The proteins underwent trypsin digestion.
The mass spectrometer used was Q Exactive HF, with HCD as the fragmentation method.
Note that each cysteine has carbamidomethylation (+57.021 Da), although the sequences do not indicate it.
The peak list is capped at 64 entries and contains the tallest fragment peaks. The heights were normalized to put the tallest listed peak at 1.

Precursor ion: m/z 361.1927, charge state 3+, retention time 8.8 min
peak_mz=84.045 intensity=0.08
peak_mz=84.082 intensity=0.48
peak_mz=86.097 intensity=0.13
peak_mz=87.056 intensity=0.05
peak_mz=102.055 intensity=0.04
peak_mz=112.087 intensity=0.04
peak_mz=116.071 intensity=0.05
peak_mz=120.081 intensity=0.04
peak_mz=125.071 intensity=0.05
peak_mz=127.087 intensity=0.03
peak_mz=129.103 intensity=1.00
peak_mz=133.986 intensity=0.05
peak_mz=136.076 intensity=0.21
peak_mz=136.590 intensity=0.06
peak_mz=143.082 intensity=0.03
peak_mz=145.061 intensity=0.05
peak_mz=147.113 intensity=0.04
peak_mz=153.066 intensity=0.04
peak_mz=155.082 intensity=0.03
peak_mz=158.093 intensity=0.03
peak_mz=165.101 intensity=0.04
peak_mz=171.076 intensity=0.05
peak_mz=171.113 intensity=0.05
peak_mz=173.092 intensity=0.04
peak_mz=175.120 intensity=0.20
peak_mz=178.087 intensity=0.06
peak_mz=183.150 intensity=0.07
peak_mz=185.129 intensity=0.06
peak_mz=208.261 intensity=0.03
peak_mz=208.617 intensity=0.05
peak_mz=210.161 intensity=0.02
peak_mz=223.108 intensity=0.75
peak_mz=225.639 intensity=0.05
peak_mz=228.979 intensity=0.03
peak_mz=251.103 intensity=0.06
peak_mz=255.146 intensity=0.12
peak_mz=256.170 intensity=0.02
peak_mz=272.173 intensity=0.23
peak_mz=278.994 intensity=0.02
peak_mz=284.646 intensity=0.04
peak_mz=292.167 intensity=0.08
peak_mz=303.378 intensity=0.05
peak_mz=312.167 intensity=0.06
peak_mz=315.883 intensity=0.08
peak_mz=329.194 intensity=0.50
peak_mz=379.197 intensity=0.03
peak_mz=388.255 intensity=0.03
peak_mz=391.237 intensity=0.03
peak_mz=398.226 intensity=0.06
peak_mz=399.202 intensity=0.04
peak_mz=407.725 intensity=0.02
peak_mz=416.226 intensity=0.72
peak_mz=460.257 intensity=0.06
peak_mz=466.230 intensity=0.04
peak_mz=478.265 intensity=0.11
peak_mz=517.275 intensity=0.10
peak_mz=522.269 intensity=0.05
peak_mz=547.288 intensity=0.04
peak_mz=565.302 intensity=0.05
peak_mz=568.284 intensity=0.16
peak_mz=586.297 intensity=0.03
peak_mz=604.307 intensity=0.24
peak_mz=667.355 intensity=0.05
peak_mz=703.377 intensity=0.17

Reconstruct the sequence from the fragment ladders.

The precursor sits at m/z 361.1927 with charge 3+, so the neutral mass is 1080.556 Da.

The y series is read from the C-terminus and starts from water plus a proton (19.018):
y1 175.120: +156.102 = R
y2 272.173: +97.053 = P
y3 329.194: +57.021 = G
y4 416.226: +87.032 = S
y5 517.275: +101.049 = T
y6 604.307: +87.032 = S
y7 703.377: +99.070 = V
Last y -> MH+ (whole peptide): 378.19 = unidentified residues

With a proton (1.007) as the starting point, the b ladder from the N-terminus reads:
b2 251.103: +250.096 = tentatively S + Y, order unknown
b3 379.197: +128.094 = K
b4 478.265: +99.068 = V
b5 565.302: +87.037 = S

Together the steps give [250.096 Da]KVSTSGPR, with each open stretch written as its mass.

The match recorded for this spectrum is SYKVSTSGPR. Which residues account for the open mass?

The gap of 250.096 is SY, calculated 250.095.
Calculated mass 1080.556 Da; observed 1080.556 Da.

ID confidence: 0.99
Fragment matches:
223.11,a2
416.23,y4
329.19,y3
84.08,Imm-K-NH3
604.31,y6
272.17,y2
136.08,Imm-Y
175.12,y1
703.38,y7
255.15,y2-NH3
478.27,b4
517.28,y5
292.17,int(YK)
312.17,y3-NH3
251.10,b2
136.59,y2++
460.26,b4-H2O
208.62,y4++
565.30,b5
145.06,int(SG)
547.29,b5-H2O
165.10,y3++
399.20,y4-NH3
112.09,Imm-R-NH3
586.30,y6-H2O
379.20,b3
158.09,y1-NH3
391.24,int(YKV)
127.09,int(GP-CO)
155.08,int(GP)
407.73,y8-NH3++